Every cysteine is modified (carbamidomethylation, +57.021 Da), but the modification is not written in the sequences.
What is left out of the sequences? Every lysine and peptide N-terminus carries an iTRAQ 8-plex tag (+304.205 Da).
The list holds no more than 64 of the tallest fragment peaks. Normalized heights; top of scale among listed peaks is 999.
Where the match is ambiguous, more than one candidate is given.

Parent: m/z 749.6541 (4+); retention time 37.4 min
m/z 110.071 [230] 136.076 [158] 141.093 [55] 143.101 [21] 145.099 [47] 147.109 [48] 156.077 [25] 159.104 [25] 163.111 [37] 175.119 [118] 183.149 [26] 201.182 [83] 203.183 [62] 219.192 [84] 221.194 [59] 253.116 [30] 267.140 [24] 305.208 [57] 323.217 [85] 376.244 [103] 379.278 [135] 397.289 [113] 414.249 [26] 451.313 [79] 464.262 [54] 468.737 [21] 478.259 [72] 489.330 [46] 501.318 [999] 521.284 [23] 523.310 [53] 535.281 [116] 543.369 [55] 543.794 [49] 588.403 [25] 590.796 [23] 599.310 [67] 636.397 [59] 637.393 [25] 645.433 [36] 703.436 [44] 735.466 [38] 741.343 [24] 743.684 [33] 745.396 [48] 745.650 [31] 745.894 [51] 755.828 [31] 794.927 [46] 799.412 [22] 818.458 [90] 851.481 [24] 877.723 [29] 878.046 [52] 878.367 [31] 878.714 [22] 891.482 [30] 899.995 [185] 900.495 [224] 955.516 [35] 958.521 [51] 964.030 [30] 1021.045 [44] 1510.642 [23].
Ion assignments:
110.07 immonium H
175.12 y1
376.24 b1
478.26 b6++
489.33 b2
535.28 b7++
588.40 b3
590.80 b8-NH3++
599.31 b8++
703.44 b4
745.40 y12++
745.89 y12++ iso1
794.93 y13++
818.46 b5
851.48 y14++
891.48 y15-NH3++
900.00 y15++
900.50 y15++ iso1
955.52 b6
958.52 y8
964.03 y16++
1021.05 y17++
Call: ALVDDHNQPIVNNFRPPQPLNHR - 0.99
Theoretical neutral mass: 2994.5843 Da | Share of listed intensity explained: 36% | Taxon: Penaeus vannamei | Residues the ladder does not order: N12-R15, P16-H22

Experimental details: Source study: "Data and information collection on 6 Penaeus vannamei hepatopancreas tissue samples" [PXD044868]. Species of origin: Penaeus vannamei. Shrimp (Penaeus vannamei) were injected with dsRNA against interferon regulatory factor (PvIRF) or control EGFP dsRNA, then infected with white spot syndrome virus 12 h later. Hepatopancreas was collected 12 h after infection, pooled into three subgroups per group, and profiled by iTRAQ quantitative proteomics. The peptides result from digestion with trypsin. Measurements were performed with Q Exactive HF as the instrument.